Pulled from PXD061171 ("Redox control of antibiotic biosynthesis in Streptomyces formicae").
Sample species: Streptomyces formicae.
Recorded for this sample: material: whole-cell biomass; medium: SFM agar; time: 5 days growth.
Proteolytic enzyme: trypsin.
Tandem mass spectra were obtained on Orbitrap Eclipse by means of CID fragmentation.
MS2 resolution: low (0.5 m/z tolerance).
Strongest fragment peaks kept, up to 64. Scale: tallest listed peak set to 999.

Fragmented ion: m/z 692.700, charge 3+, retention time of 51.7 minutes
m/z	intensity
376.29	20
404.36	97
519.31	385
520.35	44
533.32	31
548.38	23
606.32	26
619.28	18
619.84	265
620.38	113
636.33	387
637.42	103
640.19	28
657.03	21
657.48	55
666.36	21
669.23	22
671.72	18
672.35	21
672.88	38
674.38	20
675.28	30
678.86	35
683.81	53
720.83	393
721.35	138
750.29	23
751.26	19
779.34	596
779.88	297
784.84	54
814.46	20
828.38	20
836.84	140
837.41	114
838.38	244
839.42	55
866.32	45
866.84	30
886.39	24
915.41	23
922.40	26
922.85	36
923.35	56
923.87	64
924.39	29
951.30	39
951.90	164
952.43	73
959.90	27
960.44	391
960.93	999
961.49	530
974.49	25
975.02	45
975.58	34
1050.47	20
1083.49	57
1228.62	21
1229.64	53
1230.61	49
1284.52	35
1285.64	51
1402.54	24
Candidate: (tmtpro)-VDGDK(tmtpro)DSDGAYLGR, probability 99%
Formula: C76[13C]14H144N20[15N]4O31; Theoretical neutral mass: 2075.0780 Da; Bonds covered: 6 of 13; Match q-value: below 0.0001; Order not shown by the fragments: G3-D6, S7-D8, G9-A10, Y11-G13
Peak identities:
* 636.33 = y6
* 838.38 = y8
* 779.34 = y12++
* 836.84 = y13++
* 404.36 = b1
* 519.31 = b2
* 619.84 = b6++
* 720.83 = b8++
* 784.84 = b10++
* 951.90 = b13++
* 548.38 = a3
* 520.35 = b2 iso1
* 637.42 = y6 iso1
* 839.42 = y8 iso1